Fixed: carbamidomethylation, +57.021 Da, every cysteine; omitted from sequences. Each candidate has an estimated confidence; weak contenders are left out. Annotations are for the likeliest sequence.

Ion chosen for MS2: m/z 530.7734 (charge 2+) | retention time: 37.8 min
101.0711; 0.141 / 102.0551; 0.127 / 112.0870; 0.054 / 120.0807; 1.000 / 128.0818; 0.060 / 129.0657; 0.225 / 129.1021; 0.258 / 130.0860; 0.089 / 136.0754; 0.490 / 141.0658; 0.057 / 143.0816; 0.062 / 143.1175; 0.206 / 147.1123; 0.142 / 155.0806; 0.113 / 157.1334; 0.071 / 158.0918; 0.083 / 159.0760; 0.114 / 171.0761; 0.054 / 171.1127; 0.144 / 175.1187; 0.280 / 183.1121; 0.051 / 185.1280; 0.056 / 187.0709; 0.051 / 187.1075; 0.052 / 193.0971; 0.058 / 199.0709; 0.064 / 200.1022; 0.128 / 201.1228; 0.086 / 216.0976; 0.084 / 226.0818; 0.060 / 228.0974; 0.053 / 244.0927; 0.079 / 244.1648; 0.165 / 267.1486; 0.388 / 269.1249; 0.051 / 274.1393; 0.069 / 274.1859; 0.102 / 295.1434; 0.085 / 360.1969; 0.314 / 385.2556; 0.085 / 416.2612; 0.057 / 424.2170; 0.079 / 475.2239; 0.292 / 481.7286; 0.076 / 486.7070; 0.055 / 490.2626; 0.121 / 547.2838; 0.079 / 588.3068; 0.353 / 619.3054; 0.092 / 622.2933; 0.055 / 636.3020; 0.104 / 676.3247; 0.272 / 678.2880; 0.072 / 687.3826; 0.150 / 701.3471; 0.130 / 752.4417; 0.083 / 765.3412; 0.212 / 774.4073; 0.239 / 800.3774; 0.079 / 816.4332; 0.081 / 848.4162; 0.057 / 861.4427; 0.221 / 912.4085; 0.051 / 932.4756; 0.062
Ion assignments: a2 101.0711; Imm-R-NH3 112.0870; b2 129.0657; y1-NH3 158.0918; y1 175.1187; b3 200.1022; internal DAG 244.0927; b4-H2O 269.1249; internal SSV 274.1393; y4 360.1969; y5 475.2239; y6 588.3068; y7 687.3826; b8 701.3471; y8 774.4073; y9 861.4427; y10 932.4756
Possible identities: {"GAASSVLDAGGR": "99%"}
Modifications: none; Chemical formula: C42H73N15O17; Calculated mass: 1059.5309 Da; Explained intensity: 32%; Backbone bonds with an ion: 8 of 11; Residues the ladder does not order: G1-A2, A9-G11
Probably mixed in: IKDAEENLGESEVR, charge 3, m/z 530.26; its peaks: y2 274.1859; y4 490.2626; y5 619.3054; y6 676.3247; b7 800.3774

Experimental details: Sample species: Marchantia polymorpha. Experimental condition: run type: fraction series; material: thallus with rhizoids; pooled conditions: Tak-1, Tak-2, Mpfer-1, Mpmri-1; extract: strong cation exchange fractionation; fraction: SCX fraction 6. Digestion was done with trypsin. For these measurements the instrument was Q Exactive Plus and fragmentation was done by HCD.